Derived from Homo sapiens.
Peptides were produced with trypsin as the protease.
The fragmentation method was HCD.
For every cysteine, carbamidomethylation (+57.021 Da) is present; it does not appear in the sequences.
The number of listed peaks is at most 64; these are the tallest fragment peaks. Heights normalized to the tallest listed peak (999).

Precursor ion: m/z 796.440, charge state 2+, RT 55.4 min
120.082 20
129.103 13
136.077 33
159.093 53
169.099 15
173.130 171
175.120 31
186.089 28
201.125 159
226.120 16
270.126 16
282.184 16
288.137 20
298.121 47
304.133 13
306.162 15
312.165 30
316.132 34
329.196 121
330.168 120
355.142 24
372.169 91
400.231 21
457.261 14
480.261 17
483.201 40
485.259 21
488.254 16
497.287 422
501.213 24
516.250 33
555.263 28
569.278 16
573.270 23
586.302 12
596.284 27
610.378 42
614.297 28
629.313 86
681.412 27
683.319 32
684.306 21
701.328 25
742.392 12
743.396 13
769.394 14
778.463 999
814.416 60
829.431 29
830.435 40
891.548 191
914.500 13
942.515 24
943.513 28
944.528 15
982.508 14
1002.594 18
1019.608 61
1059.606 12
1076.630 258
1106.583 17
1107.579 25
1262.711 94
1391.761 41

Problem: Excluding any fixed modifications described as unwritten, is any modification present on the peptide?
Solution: The answer is no.

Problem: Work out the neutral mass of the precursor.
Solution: With 1.00728 as the proton mass, (m/z − 1.00728) × 2 = 1590.865 Da.

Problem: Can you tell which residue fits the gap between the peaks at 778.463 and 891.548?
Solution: That is a gap of 113.085, so it matches leucine or isoleucine (L/I) (residue mass 113.084).

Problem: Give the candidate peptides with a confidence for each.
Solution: TVEWGQLPALPAPGR, 99%

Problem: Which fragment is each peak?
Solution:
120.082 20 ?
129.103 13 ?
136.077 33 ?
159.093 53 immonium W
169.099 15 int PA
173.130 171 a2
175.120 31 y1
186.089 28 int GQ
201.125 159 b2
226.120 16 int APG
270.126 16 ?
282.184 16 int LPA
288.137 20 int EW-CO
298.121 47 int EW-H2O
304.133 13 ?
306.162 15 ?
312.165 30 ?
316.132 34 int EW
329.196 121 y3
330.168 120 b3
355.142 24 ?
372.169 91 int WGQ
400.231 21 y4
457.261 14 ?
480.261 17 y5-NH3
483.201 40 ?
485.259 21 ?
488.254 16 a4
497.287 422 y5
501.213 24 int EWGQ
516.250 33 b4
555.263 28 b5-H2O
569.278 16 ?
573.270 23 b5
586.302 12 ?
596.284 27 ?
610.378 42 y6
614.297 28 ?
629.313 86 ?
681.412 27 y7
683.319 32 b6-H2O
684.306 21 b6-NH3
701.328 25 b6
742.392 12 ?
743.396 13 ?
769.394 14 ?
778.463 999 y8
814.416 60 b7
829.431 29 ?
830.435 40 ?
891.548 191 y9
914.500 13 ?
942.515 24 ?
943.513 28 ?
944.528 15 ?
982.508 14 b9
1002.594 18 ?
1019.608 61 y10
1059.606 12 y11-NH3
1076.630 258 y11
1106.583 17 ?
1107.579 25 ?
1262.711 94 y12
1391.761 41 y13

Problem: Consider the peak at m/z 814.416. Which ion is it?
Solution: m/z 814.416 represents b7, namely the first 7 residues (TVEWGQL), charge 1+.

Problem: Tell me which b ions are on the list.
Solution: b2, b3, b4, b5, b6, b7 and b9.

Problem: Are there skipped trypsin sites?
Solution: No.

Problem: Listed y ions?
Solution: y1, y3, y4, y5, y6, y7, y8, y9, y10, y11, y12 and y13.